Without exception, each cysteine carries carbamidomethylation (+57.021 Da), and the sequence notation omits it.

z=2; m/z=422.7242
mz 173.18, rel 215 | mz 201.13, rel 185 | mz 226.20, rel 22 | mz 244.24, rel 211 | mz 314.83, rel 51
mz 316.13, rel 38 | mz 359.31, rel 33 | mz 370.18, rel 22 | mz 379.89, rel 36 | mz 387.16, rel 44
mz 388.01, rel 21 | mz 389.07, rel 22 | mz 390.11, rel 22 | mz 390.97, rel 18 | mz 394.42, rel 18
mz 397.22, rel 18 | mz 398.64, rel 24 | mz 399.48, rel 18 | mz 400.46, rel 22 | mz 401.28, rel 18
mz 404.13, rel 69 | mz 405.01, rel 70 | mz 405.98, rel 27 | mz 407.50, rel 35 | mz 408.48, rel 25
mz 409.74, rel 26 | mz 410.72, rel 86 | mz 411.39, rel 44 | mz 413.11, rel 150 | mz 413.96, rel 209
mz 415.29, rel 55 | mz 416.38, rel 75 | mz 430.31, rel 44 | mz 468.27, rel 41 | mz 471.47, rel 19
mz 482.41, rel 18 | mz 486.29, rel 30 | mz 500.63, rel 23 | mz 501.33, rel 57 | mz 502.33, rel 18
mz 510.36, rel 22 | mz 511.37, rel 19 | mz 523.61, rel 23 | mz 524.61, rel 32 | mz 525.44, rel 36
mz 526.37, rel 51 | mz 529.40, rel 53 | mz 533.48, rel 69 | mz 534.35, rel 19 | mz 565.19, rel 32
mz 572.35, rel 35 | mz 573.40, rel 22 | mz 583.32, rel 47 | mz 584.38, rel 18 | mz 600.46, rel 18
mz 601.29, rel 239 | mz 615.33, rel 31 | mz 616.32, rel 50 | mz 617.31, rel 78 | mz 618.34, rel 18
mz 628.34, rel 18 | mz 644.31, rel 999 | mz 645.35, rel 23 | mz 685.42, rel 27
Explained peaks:
y2 244.24
y3 359.31
y4 430.31
y5 529.40
y6 644.31
b2 201.13
b3 316.13
b4 415.29
b5 486.29
b6 601.29
y2-H2O 226.20
b5-H2O 468.27
b6-H2O 583.32
a2 173.18
parent-H2O 2+ 413.96
b6-H2O iso1 584.38
y6 iso1 645.35
Interpretation: TVDVADPK
Confidence: near certain, 99%
Modified residues: none
Formula: C36H61N9O14
Precursor mass error: +0.1 ppm
Share of listed intensity explained: 59%
Backbone bonds with an ion: 5 of 7
Precursor neutral mass: 843.434 Da
Residues whose order the peaks leave open: T1-V2, P7-K8

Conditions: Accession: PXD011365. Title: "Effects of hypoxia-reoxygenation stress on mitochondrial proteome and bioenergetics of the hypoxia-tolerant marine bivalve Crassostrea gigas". The sample material stems from Magallana gigas. Experimental condition: material: gill mitochondria; extract: phosphoprotein-enriched mitochondrial proteins. The proteins had been digested by trypsin. Low-resolution MS/MS; allow 0.5 m/z on fragment masses.